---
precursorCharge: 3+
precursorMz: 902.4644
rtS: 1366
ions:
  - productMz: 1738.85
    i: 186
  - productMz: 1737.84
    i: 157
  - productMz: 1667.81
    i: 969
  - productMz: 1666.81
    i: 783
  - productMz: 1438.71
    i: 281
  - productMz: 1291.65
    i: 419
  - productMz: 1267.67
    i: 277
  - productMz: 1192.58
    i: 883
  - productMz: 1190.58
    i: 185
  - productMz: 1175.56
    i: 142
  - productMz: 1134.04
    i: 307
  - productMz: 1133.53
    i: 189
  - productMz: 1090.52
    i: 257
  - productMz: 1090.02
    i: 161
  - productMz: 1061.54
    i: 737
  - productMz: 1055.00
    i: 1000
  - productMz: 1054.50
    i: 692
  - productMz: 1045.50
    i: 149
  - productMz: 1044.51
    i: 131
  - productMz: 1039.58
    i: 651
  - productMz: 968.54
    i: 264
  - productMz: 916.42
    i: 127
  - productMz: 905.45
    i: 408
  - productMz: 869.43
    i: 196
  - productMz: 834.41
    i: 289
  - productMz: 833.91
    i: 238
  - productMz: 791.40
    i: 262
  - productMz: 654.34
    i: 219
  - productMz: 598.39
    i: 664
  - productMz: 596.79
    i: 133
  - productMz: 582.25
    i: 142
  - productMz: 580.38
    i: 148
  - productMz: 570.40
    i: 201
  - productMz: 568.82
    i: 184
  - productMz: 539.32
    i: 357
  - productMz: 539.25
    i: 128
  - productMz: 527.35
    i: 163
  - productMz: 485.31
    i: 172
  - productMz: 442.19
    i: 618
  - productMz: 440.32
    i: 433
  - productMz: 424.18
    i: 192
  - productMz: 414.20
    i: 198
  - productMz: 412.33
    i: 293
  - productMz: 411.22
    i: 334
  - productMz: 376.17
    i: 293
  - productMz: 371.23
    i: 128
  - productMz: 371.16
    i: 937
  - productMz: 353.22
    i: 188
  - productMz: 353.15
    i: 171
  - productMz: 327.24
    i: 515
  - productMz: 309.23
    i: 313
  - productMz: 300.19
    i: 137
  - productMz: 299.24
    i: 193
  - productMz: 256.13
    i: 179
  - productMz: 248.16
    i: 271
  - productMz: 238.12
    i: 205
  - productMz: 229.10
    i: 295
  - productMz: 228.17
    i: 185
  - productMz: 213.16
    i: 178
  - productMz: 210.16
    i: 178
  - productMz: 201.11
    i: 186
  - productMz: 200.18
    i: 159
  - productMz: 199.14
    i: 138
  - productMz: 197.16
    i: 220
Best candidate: KVVISAPSADAPMFVMGVNHDKYTK
ID confidence: 99%
Lower-ranked matches: none found
Mass error: -0.1 ppm; Explained intensity: 92%; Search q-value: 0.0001; Precursor neutral mass: 2704.371 Da
Fragment ions: 1055.00 -> y19²⁺+i | 1667.81 -> y14+i | 371.16 -> int. PSAD | 1192.58 -> y10 | 1666.81 -> y14 | 1061.54 -> y9 | 1054.50 -> y19²⁺ | 598.39 -> b6 | 1039.58 -> b11 | 442.19 -> int. PSADA | 327.24 -> b3 | 440.32 -> b4 | 1291.65 -> y11 | 905.45 -> y7 | 539.32 -> y4 | 411.22 -> y3 | 309.23 -> b3-H2O | 1134.04 -> y21²⁺+i | 229.10 -> int. PM | 412.33 -> a4 | 376.17 -> int. PMF | 834.41 -> y14²⁺+i | 1438.71 -> y12 | 1267.67 -> b13 | 248.16 -> y2 | 968.54 -> b10 | 791.40 -> y6 | 1090.52 -> y20²⁺+i | 833.91 -> y14²⁺ | 654.34 -> y5 | 238.12 -> int. SAP-H2O | 570.40 -> a6 | 869.43 -> y15²⁺ | 299.24 -> a3 | 1133.53 -> y21²⁺ | 201.11 -> int. PM-CO | 1738.85 -> y15+i | 228.17 -> b2 | 568.82 -> b12²⁺ | 256.13 -> int. SAP | 213.16 -> int. VI | 210.16 -> b2-H2O | 527.35 -> b5 | 1090.02 -> y20²⁺ | 200.18 -> a2 | 1737.84 -> y15 | 1045.50 -> y19-H2O²⁺ | 580.38 -> b6-H2O | 1175.56 -> y10-NH3 | 199.14 -> int. VV | 300.19 -> int. VIS | 596.79 -> y10²⁺ | 1044.51 -> y9-NH3 | 371.23 -> int. VISA | 539.25 -> int. PSADAP

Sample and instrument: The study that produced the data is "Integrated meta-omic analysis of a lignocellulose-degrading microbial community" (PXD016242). The sample: organism: SEM1b microbial consortium (Ruminiclostridium thermocellum, Coprothermobacter proteolyticus, Methanothermobacter thermautotrophicus and others); material: cells from culture; medium: spruce cellulose medium; time: 13 h. Proteins were cut into peptides with trypsin. Peptides were fragmented with HCD and the spectra were recorded on Q Exactive.